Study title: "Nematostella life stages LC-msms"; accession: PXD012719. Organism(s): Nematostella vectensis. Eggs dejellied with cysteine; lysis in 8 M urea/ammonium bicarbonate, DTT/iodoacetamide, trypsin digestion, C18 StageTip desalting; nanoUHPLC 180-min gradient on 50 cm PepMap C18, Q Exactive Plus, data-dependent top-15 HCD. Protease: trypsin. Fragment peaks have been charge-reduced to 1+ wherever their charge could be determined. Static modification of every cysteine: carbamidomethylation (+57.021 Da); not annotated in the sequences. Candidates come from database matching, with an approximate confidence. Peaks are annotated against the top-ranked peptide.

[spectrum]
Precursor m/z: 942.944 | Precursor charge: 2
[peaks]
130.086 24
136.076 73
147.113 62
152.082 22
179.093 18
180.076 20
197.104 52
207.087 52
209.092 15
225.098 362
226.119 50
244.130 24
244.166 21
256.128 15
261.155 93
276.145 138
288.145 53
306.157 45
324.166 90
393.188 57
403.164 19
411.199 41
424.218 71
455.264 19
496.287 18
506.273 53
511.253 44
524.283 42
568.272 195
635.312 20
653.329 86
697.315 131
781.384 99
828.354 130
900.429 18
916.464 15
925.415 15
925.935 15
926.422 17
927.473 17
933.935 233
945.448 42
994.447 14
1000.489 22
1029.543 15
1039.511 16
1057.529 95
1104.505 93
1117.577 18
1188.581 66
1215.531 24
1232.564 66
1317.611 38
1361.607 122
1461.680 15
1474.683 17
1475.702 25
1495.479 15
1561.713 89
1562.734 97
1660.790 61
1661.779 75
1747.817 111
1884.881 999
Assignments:
130.09: y1-NH3+
136.08: Y immonium
147.11: y1+
197.10: a2+
207.09: b2-H2O+
225.10: b2+
244.13: y2-NH3+
261.16: y2+
306.16: b3-H2O+
324.17: b3+
393.19: b4-H2O+
411.20: b4+
424.22: y3+
496.29: a5+
506.27: b5-H2O+
511.25: y4+
524.28: b5+
568.27: y5+
635.31: b6-H2O+
653.33: b6+
697.32: y6+
781.38: b7+
828.35: y7+
933.94: prec-H2O++
1029.54: a9+
1039.51: b9-H2O+
1057.53: b9+
1104.51: y9+
1188.58: b10+
1215.53: y10-NH3+
1232.56: y10+
1317.61: b11+
1361.61: y11+
1461.68: b13+
1474.68: y12+
1561.71: y13+
1660.79: y14+
1747.82: y15+
1884.88: prec+
Top hit: HSVSLEQYLMEGSYNK - 0.99
Modifications: none
Elemental formula: C82H125N21O28S
Matched intensity: 83%
Bonds covered: 14 of 15
Source protein: 26S proteasome non-ATPase regulatory subunit 8 (NEMVEDRAFT_v1g190193, A7SIL7)
Protein positions: 146-161
Measured neutral mass: 1883.873 Da